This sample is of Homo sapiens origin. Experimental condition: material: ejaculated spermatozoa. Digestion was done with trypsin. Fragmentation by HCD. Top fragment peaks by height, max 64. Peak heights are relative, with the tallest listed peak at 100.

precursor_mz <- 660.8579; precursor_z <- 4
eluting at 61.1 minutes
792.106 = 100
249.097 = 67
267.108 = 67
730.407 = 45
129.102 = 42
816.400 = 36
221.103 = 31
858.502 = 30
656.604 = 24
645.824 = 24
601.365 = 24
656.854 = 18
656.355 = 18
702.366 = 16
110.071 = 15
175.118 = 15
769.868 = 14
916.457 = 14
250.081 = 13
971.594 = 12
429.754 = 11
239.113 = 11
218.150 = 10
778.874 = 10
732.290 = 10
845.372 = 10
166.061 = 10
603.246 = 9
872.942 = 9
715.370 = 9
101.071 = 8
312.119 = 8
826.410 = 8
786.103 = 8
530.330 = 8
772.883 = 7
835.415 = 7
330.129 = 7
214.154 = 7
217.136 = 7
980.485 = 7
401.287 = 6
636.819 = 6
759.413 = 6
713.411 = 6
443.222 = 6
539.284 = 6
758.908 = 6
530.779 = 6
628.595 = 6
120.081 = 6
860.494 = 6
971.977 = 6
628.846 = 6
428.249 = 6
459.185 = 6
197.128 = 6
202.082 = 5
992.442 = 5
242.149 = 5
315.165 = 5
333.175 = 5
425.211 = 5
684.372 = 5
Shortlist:
1. EHPNLVRDHVETELLKEAELIR - 90%
Theoretical neutral mass: 2639.4031 Da
Precursor mass error: -0.2 ppm
Share of listed intensity explained: 57%
Backbone bonds with an ion: 10 of 21
Protein: Tektin-4 (TEKT4, Q8WW24)
Species: Homo sapiens
Measured neutral mass: 2639.402 Da
Stretches of unproven order: P3-E13
Peak labels: 175.118 [y1]; 401.287 [y3]; 530.330 [y4]; 601.365 [y5]; 730.407 [y6]; 858.502 [y7]; 429.754 [y7(2+)]; 971.594 [y8]; 792.106 [y20(3+)]; 628.595 [y21(4+)]; 267.108 [b2]; 778.874 [b13(2+)]; 835.415 [b14(2+)]; 249.097 [b2-18]; 769.868 [b13-18(2+)]; 826.410 [b14-18(2+)]; 239.113 [a2]; 656.355 [prec-18(4+)]; 656.604 [prec-17(4+)]; 312.119 [int. EAE-18]; 330.129 [int. EAE]; 110.071 [immonium H]; 628.846 [y21(4+) iso1]; 656.854 [prec-17(4+) iso1]